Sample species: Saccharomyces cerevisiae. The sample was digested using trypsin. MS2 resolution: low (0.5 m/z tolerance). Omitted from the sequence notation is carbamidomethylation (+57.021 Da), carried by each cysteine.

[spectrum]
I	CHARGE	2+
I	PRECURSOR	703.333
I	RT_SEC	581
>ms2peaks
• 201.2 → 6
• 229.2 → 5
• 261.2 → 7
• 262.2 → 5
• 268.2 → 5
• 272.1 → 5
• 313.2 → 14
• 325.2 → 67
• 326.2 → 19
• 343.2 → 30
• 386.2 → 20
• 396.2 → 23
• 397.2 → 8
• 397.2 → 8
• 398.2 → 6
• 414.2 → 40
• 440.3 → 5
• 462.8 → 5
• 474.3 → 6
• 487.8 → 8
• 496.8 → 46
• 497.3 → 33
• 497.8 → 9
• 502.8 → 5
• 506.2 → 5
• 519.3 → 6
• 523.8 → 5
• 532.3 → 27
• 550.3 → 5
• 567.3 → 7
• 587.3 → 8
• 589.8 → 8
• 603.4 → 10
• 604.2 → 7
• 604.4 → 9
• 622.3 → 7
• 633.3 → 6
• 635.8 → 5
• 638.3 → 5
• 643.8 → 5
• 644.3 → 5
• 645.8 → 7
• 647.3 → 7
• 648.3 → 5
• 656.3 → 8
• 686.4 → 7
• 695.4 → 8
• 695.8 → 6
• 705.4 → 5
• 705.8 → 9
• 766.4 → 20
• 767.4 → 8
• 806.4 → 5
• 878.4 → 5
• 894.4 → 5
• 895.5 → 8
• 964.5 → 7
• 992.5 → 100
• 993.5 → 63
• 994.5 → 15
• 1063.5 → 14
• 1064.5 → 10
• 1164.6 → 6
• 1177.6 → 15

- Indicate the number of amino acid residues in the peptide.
  12 residues.

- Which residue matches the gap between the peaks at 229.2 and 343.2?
  The two peaks differ by 114.0; this matches asparagine (N), residue mass 114.0.

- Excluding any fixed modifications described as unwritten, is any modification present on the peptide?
  No.

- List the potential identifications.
  #1 EVNAPEYENVNK (confident, 99%)

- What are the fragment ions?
  201.2 is a2, 229.2 is b2, 261.2 is y2, 325.2 is b3-H2O, 343.2 is b3, 386.2 is a4, 396.2 is b4-H2O, 414.2 is b4, 474.3 is y4, 496.8 is y8 2+, 532.3 is y9 2+, 603.4 is y5, 622.3 is b6-H2O, 766.4 is y6, 767.4 is y6 iso1, 878.4 is y7-NH3, 895.5 is y7, 992.5 is y8, 993.5 is y8 iso1, 1063.5 is y9, 1064.5 is y9 iso1, 1177.6 is y10

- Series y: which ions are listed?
  y2, y4, y5, y6, y7, y8, y9 and y10.

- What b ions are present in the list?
  b2, b3 and b4.

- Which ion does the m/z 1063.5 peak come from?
  m/z 1063.5 corresponds to y9, i.e. the last 9 residues (APEYENVNK), charge 1+.